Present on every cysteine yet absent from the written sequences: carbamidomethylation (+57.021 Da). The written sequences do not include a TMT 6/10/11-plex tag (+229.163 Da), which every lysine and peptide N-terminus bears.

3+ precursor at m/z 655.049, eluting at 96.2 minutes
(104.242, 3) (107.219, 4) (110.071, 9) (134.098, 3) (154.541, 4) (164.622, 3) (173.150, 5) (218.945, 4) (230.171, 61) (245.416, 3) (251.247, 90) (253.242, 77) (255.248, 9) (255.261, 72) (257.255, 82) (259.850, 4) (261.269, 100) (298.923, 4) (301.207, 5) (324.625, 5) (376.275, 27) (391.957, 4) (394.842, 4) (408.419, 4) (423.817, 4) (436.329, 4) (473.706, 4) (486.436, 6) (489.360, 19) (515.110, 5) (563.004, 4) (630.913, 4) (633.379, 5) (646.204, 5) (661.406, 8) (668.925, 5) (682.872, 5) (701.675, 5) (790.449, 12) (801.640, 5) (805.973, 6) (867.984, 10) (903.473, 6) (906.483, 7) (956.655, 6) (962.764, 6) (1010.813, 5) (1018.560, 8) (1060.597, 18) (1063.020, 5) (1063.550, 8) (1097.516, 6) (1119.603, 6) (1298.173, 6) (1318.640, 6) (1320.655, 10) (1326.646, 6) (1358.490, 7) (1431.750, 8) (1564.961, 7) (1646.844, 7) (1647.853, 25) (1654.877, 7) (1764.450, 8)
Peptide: AKGETDLEGDLK
Confidence: high
Modified residues: only the fixed ones
Formula: C77[13C]12H150N17[15N]3O28
Calculated mass: 1962.1242 Da
Intensity explained: 19%
Bonds covered: 8 of 11
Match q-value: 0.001
Measured neutral mass: 1962.125 Da
Order not shown by the fragments: K2-E4, G9-D10
Fragment ions:
  230.171 intact tag
  301.207 b1
  376.275 y1
  489.360 y2
  661.406 y4
  790.449 y5
  1018.560 y7
  1060.597 b6
  1119.603 y8

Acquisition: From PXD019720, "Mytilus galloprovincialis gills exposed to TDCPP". Sample origin: Mytilus galloprovincialis. Sample details: run type: fraction series; material: gills; mixed conditions: control, solvent control (acetone) and TDCPP 10 µg/L at 7 and 28 days; extract: high pH reversed-phase peptide fraction; fraction: fraction 3. The sample was digested using trypsin. Measured on LTQ Orbitrap Elite.